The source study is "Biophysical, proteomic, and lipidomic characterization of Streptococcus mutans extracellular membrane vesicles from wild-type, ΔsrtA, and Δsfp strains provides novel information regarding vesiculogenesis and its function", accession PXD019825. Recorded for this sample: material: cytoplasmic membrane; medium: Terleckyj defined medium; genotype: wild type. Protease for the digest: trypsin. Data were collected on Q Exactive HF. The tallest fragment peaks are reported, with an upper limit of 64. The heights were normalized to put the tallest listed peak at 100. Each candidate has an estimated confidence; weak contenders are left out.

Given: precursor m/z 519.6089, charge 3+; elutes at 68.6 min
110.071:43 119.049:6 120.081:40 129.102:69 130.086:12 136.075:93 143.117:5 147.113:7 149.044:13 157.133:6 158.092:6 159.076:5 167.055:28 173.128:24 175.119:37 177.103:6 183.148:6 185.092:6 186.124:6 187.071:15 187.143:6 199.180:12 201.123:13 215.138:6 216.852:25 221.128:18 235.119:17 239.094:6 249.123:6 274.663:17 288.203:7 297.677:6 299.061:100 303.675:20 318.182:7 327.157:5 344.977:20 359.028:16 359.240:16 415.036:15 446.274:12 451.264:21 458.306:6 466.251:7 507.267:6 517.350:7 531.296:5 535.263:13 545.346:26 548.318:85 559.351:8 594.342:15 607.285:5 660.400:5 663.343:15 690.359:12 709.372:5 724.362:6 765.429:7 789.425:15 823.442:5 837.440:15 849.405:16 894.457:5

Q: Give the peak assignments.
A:
immonium F 120.081
immonium Y 136.075
y1-NH3 158.092
y1 175.119
b2 186.124
y4^2 274.663
y2 288.203
internal GLF 318.182
b4 446.274
y3 451.264
a5 517.350
y4-NH3 531.296
b5 545.346
y4 548.318
y5 663.343
b7 765.429
y7 849.405
b8 894.457

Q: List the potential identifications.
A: KGLFVYGEDPYLR
Match probability: 99%
Probable second peptide in the scan: SKPHVNIGTIGHVDHGKTTLTAAITTVLAR (6+, m/z 518.96): y3 359.240, y4 458.306, y5 559.351, y6 660.400